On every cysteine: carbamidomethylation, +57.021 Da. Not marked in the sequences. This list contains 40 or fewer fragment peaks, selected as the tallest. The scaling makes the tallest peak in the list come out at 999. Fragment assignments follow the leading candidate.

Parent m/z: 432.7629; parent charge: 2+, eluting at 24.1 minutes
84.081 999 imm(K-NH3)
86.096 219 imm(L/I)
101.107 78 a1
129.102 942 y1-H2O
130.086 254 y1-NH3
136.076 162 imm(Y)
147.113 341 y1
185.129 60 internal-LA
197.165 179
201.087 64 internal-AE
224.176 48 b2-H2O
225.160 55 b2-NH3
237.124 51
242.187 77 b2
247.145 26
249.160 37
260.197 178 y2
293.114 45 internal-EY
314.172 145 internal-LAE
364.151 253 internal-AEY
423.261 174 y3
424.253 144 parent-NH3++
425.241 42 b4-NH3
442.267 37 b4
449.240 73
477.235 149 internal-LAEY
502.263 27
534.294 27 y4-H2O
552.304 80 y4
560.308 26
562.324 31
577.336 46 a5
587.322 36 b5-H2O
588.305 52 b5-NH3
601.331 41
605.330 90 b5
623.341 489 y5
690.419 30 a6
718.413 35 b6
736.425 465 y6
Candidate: KLAEYLK (99%)
Modified residues: none
Theoretical neutral mass: 863.5117 Da
Error: -0.5 ppm
Intensity explained: 92%
Bonds covered: 6 of 6
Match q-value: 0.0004
Observed mass: 863.511 Da

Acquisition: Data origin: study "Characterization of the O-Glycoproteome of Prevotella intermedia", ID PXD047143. Species: Prevotella intermedia ATCC 25611 = DSM 20706. Proteins were cut into peptides with trypsin. Instrument: Orbitrap Fusion Lumos, HCD.